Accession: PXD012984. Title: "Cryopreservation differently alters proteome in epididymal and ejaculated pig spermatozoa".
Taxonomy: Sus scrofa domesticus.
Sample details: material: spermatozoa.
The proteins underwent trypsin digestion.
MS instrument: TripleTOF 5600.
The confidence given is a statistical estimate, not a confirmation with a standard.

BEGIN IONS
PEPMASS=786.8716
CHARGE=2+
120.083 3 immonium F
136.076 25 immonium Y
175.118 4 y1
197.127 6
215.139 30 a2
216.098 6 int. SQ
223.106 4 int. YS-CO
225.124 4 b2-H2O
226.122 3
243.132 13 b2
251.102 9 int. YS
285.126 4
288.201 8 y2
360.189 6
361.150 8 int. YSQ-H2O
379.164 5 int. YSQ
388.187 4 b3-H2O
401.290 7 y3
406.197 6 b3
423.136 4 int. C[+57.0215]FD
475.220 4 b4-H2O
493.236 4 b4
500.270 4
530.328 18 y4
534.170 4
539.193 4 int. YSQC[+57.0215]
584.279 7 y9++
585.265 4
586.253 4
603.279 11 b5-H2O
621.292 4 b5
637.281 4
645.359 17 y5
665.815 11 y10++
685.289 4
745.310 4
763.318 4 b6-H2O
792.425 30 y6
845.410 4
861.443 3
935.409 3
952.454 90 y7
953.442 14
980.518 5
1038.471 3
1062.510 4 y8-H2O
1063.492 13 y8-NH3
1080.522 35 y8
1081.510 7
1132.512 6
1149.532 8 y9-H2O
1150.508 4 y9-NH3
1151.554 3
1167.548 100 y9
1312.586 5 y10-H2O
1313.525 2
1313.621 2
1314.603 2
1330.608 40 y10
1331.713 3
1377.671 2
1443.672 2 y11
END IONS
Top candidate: ELYSQC[+57.0215]FDELIR
Posterior probability: 99%
Modified residues: carbamidomethylation on C6
Molecular formula: C69H105N17O23S
Calculated mass: 1571.7290 Da
Mass error: -0.2 ppm
Explained intensity: 84%
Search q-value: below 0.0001
Measured neutral mass: 1571.729 Da